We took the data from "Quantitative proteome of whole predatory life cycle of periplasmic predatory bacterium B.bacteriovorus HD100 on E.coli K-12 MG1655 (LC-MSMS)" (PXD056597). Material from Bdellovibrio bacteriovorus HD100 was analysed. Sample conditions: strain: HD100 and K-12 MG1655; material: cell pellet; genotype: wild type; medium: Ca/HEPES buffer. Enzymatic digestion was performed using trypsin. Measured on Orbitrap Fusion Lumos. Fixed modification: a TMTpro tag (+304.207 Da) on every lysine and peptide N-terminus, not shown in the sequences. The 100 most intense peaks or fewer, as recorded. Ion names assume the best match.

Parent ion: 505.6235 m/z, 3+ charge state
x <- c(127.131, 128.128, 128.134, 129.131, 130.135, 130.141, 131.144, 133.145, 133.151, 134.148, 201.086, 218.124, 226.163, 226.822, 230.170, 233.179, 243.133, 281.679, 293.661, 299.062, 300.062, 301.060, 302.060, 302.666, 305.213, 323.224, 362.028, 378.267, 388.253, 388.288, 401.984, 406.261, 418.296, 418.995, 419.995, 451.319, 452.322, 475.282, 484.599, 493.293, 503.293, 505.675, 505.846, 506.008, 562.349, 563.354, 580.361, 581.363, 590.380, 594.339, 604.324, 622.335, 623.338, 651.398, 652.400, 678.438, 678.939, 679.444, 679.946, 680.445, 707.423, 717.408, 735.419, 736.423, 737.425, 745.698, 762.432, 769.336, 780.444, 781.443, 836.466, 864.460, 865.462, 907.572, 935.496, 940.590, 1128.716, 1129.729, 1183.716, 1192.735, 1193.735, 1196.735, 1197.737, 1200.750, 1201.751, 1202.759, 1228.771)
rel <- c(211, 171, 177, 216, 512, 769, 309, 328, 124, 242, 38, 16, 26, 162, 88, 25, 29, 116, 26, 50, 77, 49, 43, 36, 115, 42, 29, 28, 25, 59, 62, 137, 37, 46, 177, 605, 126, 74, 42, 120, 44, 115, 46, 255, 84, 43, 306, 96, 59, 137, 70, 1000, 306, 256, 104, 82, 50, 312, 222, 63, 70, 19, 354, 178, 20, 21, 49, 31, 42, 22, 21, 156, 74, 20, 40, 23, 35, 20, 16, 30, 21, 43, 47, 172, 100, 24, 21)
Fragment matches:
m/z 451.319: y1 +K
m/z 226.163: y1^2
m/z 580.361: y2 +E
m/z 651.398: y3 +A
m/z 780.444: y4 +E
m/z 406.261: b1 +T
m/z 493.293: b2 +S
m/z 622.335: b3 +E
m/z 735.419: b4 +L
m/z 864.460: b5 +E
m/z 935.496: b6 +A
m/z 562.349: y2-18
m/z 281.679: y2-18^2
m/z 762.432: y4-18
m/z 475.282: b2-18
m/z 604.324: b3-18
m/z 717.408: b4-18
m/z 378.267: a1
m/z 594.339: a3
m/z 707.423: a4
m/z 836.466: a5
m/z 201.086: internal EA
m/z 243.133: internal EL
m/z 305.213: cleaved tag
m/z 127.131: reporter ion
m/z 128.128: reporter ion
m/z 128.134: reporter ion
m/z 129.131: reporter ion
m/z 130.135: reporter ion
m/z 130.141: reporter ion
m/z 131.144: reporter ion
m/z 133.145: reporter ion
m/z 133.151: reporter ion
m/z 134.148: reporter ion
m/z 452.322: y1+i
m/z 563.354: y2-18+i
m/z 581.363: y2+i
m/z 623.338: b3+i
m/z 652.400: y3+i
m/z 736.423: b4+i
m/z 737.425: b4+2i
m/z 781.443: y4+i
m/z 865.462: b5+i
Sequences that fit: {"TSELEAEK": "99%"}
PTMs: only the fixed ones; Formula: C53[13C]14H113N11[15N]4O23; Theoretical neutral mass: 1513.8485 Da; Precursor mass error: +0.1 ppm; Bond coverage: 7 of 7; Protein match: Outer membrane protein beta-barrel domain-containing protein (Bd0101, Q6MRH9)